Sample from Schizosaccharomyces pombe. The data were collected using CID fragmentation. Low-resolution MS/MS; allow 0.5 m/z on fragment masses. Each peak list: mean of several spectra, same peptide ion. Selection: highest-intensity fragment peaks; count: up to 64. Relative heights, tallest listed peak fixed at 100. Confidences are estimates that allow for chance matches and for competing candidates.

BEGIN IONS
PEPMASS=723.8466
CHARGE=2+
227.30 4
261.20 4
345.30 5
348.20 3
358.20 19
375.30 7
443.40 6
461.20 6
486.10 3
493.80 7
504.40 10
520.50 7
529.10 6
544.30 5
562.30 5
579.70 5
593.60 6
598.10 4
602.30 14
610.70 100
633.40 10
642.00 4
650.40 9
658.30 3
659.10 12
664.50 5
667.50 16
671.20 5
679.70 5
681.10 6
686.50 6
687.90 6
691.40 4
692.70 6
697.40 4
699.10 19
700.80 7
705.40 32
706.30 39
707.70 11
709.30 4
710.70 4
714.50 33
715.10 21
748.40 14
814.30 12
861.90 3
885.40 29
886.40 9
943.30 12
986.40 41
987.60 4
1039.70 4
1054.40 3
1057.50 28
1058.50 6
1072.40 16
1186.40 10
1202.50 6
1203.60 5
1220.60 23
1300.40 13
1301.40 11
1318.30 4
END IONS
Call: ILYATHDEENNK - 99%
Molecular formula: C62H95N17O23
Matched intensity: 61%
Source protein: Probable proteasome subunit alpha type-7 (pre10, O59770)
Taxon: Schizosaccharomyces pombe
Residues the ladder does not order: none
Matched peaks:
mz,ion
261.20,y2
375.30,y3
504.40,y4
633.40,y5
748.40,y6
885.40,y7
986.40,y8
493.80,y8++
1057.50,y9
1220.60,y10
610.70,y10++
667.50,y11++
227.30,b2
461.20,b4
562.30,b5
814.30,b7
943.30,b8
1072.40,b9
1186.40,b10
1300.40,b11
358.20,y3-NH3
1202.50,y10-H2O
544.30,b5-H2O
1054.40,b9-H2O
714.50,parent-H2O++
886.40,y7 M+1
987.60,y8 M+1
1058.50,y9 M+1
1301.40,b11 M+1